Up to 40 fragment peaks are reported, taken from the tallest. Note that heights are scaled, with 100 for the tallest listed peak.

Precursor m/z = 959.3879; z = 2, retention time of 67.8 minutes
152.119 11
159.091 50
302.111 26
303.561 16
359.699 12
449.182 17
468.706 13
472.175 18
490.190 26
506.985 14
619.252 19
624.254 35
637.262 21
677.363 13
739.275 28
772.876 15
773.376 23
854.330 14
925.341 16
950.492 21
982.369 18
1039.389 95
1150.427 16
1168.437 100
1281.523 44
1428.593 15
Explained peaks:
624.254 → y4
739.275 → y5 +D
925.341 → y7 +AD
982.369 → y8 +G
1039.389 → y9 +G
1168.437 → y10 +E
1281.523 → y11 +I
1428.593 → y12 +F
490.190 → b4
637.262 → b5 +F
1150.427 → y10-H2O
472.175 → b4-H2O
619.252 → b5-H2O
302.111 → internal WD
449.182 → internal WDF
159.091 → W immonium
Best hit: STWDFIEGGADDC[+71.0371]C[+71.0371]TR (high)
Molecular formula: C79H116N22O30S2 | Matched intensity: 78% | Source protein: 2-Hydroxyacid oxidase 2 (HAO2, Q3ZBW2) | Position in protein: 20-35 | Protein's organism: Bos taurus

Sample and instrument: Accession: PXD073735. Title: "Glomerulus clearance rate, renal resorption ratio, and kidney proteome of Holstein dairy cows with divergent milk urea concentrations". Biological source: Bos taurus. Recorded for this sample: strain: German Holstein; material: kidney cortex and medulla; medium: total mixed ration, 15% crude protein. The peptides result from digestion with trypsin. The experiment used Q Exactive HF as its mass spectrometer.